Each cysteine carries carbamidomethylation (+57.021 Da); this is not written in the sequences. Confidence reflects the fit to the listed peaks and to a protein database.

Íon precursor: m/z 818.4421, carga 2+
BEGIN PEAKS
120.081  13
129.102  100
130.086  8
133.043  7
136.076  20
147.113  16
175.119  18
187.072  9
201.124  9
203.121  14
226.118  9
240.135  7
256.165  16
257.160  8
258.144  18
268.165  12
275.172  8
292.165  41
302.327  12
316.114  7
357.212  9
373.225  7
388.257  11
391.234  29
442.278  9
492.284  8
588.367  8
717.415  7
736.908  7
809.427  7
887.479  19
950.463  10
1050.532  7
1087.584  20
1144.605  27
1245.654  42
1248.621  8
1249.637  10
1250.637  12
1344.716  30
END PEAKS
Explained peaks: 147.113 -> y1, 275.172 -> y2, 388.257 -> y3, 588.367 -> y5, 717.415 -> y6, 1087.584 -> y9, 1144.605 -> y10, 1245.654 -> y11, 1344.716 -> y12, 736.908 -> y13++, 292.165 -> b2, 391.234 -> b3, 492.284 -> b4, 1248.621 -> b11, 129.102 -> y1-H2O, 130.086 -> y1-NH3, 257.160 -> y2-H2O, 258.144 -> y2-NH3, 373.225 -> b3-H2O, 809.427 -> precursor-H2O++, 201.124 -> internal-VT, 133.043 -> imm C(cam), 136.076 -> imm Y
Peptide call: YKVTGPCIESILQK (secure)
Modified residues: only the fixed ones
Elemental formula: C73H122N18O22S
Intensity explained: 70%
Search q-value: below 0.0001
Protein: Wos2/ putative p23-like domain protein (QR46_4209, A0A132NP66)
Taxon: Giardia duodenalis
Observed mass: 1634.870 Da

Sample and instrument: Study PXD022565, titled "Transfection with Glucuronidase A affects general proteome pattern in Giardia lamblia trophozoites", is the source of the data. Organism(s): Giardia duodenalis assemblage B. Sample conditions: strain: WBC6; material: trophozoites; genotype: wild type (untransfected); medium: modified TYI-S-33. Protease used: trypsin. Setup: Q Exactive HF, HCD.